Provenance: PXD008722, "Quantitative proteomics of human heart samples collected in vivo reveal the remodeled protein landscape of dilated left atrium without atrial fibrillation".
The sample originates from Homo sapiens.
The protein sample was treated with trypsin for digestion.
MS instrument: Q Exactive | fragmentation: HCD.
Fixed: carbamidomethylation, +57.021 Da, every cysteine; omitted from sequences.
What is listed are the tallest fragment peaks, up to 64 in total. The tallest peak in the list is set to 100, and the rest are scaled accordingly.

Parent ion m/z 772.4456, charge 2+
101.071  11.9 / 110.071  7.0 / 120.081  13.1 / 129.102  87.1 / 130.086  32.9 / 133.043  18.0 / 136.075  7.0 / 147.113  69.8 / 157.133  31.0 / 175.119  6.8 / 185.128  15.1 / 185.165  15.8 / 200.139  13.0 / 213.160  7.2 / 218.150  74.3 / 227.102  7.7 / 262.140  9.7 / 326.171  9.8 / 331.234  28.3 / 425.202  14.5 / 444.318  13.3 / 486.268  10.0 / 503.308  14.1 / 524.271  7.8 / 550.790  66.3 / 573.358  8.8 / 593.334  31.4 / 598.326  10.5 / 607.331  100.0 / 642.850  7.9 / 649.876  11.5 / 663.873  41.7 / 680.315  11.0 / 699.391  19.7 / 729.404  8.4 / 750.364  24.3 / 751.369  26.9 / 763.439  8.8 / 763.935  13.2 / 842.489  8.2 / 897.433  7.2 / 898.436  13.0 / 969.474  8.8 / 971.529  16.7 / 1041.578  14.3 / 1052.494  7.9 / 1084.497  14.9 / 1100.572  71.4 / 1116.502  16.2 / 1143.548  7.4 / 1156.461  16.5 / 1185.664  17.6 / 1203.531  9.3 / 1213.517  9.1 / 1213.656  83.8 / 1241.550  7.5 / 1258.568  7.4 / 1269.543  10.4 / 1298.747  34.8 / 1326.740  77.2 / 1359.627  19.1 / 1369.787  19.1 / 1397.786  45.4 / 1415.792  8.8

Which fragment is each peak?
y1 at 147.113 | y2 at 218.150 | y3 at 331.234 | y4 at 444.318 | y5 at 573.358 | y9 at 1041.578 | b4 at 503.308 | b6 at 729.404 | b7 at 842.489 | b8 at 971.529 | b8++ at 486.268 | b9 at 1100.572 | b9++ at 550.790 | b10 at 1213.656 | b10++ at 607.331 | b11 at 1326.740 | b11++ at 663.873 | b12 at 1397.786 | b12++ at 699.391 | y1-H2O at 129.102 | y1-NH3 at 130.086 | y2-H2O at 200.139 | b10-H2O++ at 598.326 | a10 at 1185.664 | a11 at 1298.747 | a12 at 1369.787 | precursor-H2O++ at 763.439 | precursor-NH3++ at 763.935 | internal-LA-CO at 157.133 | internal-LA at 185.128 | internal-PE at 227.102 | immonium F at 120.081

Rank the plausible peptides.
FKARPELEELLAK (confidence 0.99)